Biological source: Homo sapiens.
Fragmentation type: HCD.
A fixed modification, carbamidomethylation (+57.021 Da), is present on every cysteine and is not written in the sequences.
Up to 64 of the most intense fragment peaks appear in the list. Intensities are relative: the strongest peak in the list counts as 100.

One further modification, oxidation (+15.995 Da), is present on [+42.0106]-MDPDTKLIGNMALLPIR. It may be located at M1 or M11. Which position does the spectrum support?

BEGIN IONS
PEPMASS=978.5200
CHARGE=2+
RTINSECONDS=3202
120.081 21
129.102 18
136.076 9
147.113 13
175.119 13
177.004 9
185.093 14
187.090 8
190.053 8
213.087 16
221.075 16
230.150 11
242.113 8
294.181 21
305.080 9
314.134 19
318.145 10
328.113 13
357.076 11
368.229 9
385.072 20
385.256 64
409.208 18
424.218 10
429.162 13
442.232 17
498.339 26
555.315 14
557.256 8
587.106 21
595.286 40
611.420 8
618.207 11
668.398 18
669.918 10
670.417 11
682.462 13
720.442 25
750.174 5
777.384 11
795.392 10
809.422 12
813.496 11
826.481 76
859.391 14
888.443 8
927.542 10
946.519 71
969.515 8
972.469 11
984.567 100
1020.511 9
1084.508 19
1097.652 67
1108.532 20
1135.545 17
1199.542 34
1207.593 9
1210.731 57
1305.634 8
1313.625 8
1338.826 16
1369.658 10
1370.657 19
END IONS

The modified site is M1, giving [+42.0106]-M[+15.9949]DPDTKLIGNMALLPIR. There is a fit between y15++ at 826.481, y9 at 984.567 and y10 at 1097.652 and M1, and none between y15++ at 826.481, y9 at 984.567 and y10 at 1097.652 and M11.

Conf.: confident
Identified fragments: 175.119 y1 | 185.093 internal DP-CO | 190.053 b1 | 213.087 internal DP | 230.150 internal TK | 305.080 b2 | 314.134 internal PDT | 328.113 internal DPD | 368.229 y3-NH3 | 385.256 y3 | 429.162 internal DPDT | 442.232 internal PDTK | 498.339 y4 | 555.315 internal PDTKL | 611.420 y5 | 618.207 b5 | 668.398 internal PDTKLI | 669.918 y12++ | 670.417 y12++ iso1 | 682.462 y6 | 720.442 y13++ | 777.384 b14-H2O++ | 795.392 b7-CH4SO | 813.496 y7 | 826.481 y15++ | 859.391 b7 | 927.542 y8 | 946.519 precursor-CH4SO++ | 969.515 precursor-H2O++ | 972.469 b8 | 984.567 y9 | 1097.652 y10 | 1210.731 y11 | 1338.826 y12